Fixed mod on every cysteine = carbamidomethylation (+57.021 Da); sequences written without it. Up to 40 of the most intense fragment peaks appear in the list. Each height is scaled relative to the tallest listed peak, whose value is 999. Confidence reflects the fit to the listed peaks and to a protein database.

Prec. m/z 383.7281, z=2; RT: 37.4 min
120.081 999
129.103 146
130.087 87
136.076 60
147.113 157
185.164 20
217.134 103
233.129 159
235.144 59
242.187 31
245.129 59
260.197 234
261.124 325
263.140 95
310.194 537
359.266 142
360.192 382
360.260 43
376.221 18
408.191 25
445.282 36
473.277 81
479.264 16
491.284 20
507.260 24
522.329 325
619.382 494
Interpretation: FPYVLK
ID confidence: 99%
Other candidates: n/a
Modifications: none
Intensity explained: 97%
Bonds covered: 5 of 5
Observed mass: 765.442 Da
Peak labels: 120.081 -> immonium F; 129.103 -> y1-H2O; 130.087 -> y1-NH3; 136.076 -> immonium Y; 147.113 -> y1; 217.134 -> a2; 233.129 -> internal-PY-CO; 235.144 -> internal-YV-CO; 242.187 -> y2-H2O; 245.129 -> b2; 260.197 -> y2; 261.124 -> internal-PY; 263.140 -> internal-YV; 310.194 -> y5++; 359.266 -> y3; 360.192 -> internal-PYV; 376.221 -> internal-YVL; 408.191 -> b3; 473.277 -> internal-PYVL; 479.264 -> a4; 507.260 -> b4; 522.329 -> y4; 619.382 -> y5

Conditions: The sample derives from Homo sapiens. Acquired with HCD fragmentation.